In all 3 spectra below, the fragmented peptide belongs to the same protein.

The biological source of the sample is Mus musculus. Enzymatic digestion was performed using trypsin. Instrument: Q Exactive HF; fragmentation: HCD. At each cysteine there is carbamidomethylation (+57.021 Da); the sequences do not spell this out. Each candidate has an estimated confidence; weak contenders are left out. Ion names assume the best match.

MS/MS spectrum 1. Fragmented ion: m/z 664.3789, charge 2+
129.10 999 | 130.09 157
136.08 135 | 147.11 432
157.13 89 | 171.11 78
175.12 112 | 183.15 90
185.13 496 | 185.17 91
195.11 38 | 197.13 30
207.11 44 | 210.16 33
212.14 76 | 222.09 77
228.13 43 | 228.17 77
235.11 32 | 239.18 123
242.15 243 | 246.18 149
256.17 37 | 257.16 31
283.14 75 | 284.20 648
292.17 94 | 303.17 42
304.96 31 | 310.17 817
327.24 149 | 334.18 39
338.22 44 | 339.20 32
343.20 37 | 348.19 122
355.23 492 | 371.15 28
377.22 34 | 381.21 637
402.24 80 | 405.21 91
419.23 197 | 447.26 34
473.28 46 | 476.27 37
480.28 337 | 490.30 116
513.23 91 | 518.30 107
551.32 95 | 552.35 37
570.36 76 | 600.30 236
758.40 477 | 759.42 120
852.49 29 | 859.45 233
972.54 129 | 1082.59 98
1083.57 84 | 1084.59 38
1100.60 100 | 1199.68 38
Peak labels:
129.10  y1-H2O
130.09  y1-NH3
147.11  y1
210.16  b2-H2O
228.17  b2
246.18  y2
283.14  internal-PGQ
338.22  b3-H2O
339.20  b3-NH3
343.20  internal-QLT
476.27  y4
513.23  internal-PGQTE
552.35  b5-H2O
570.36  b5
758.40  y7
852.49  b8
859.45  y8
972.54  y9
1082.59  b10
1083.57  y10-NH3
1100.60  y10
1199.68  y11
Putative peptide: KVQLTPGQTEVK - 99%

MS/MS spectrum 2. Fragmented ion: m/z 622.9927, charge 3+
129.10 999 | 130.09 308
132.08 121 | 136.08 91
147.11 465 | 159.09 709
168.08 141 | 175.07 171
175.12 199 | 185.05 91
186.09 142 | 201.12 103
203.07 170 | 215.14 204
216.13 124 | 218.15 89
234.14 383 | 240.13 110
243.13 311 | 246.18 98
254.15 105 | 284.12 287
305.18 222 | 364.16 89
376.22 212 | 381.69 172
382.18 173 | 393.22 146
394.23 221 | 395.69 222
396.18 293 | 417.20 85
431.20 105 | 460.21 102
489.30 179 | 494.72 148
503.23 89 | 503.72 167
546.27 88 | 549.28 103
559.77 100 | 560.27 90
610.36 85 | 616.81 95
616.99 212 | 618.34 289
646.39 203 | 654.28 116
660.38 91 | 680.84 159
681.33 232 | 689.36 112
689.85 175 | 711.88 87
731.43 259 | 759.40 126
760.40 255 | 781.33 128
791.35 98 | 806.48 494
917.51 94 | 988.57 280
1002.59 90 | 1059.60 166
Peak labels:
129.10  y1-H2O
130.09  y1-NH3
147.11  y1
168.08  b2-H2O
186.09  b2
201.12  internal-SL
215.14  internal-IE-CO
216.13  y2-H2O
234.14  y2
243.13  internal-IE
305.18  y3
364.16  internal-PEH
376.22  y4
395.69  b7-H2O²⁺
396.18  b7-NH3²⁺
431.20  b8-H2O²⁺
460.21  b9-NH3²⁺
489.30  y5
503.23  b10-H2O²⁺
503.72  b10-NH3²⁺
559.77  b11-H2O²⁺
560.27  b11-NH3²⁺
616.81  b12-NH3²⁺
616.99  prec-H2O³⁺
618.34  y6
654.28  b6-NH3
680.84  b13-H2O²⁺
681.33  b13-NH3²⁺
711.88  y14²⁺
731.43  y7
791.35  b7-NH3
988.57  y10
1059.60  y11
Putative peptide: QGMKPEHAGSLIELAASK - 99%

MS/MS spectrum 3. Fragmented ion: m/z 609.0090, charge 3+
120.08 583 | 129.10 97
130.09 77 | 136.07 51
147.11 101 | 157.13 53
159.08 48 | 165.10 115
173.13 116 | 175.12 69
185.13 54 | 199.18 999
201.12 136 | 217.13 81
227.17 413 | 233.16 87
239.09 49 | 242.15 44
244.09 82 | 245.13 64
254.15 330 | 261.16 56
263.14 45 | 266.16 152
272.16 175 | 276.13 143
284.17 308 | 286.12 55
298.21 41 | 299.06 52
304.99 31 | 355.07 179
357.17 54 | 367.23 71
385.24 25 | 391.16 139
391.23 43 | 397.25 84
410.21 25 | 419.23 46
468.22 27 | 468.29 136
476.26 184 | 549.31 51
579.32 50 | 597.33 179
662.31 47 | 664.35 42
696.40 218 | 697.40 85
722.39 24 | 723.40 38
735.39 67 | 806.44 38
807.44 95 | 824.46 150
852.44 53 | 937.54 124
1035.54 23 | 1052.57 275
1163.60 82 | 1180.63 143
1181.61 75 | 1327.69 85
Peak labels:
120.08  F immonium
129.10  y1-H2O
130.09  y1-NH3
147.11  y1
157.13  internal-LA-CO
159.08  internal-AS
173.13  internal-SL-CO
185.13  internal-LA
199.18  a2
201.12  internal-SL
227.17  b2
233.16  internal-LF-CO
242.15  internal-LQ
244.09  internal-QD
254.15  internal-LAS-H2O
261.16  internal-LF
266.16  y2-H2O
272.16  internal-LAS
276.13  internal-FQ
284.17  y2
298.21  b3
357.17  internal-QDL
367.23  b4-H2O
385.24  b4
391.16  internal-FQD
397.25  y3
419.23  internal-ASLF
468.29  y4
579.32  y5-H2O
597.33  y5
664.35  y11²⁺
696.40  y6
806.44  y7-H2O
807.44  y7-NH3
824.46  y7
937.54  y8
1035.54  y9-NH3
1052.57  y9
1163.60  y10-NH3
1180.63  y10
1327.69  y11
Putative peptide: LLASLFQDLQVEALHK - 99%

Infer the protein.
E3 ubiquitin-protein ligase UBR4 (Ubr4, A2AN08).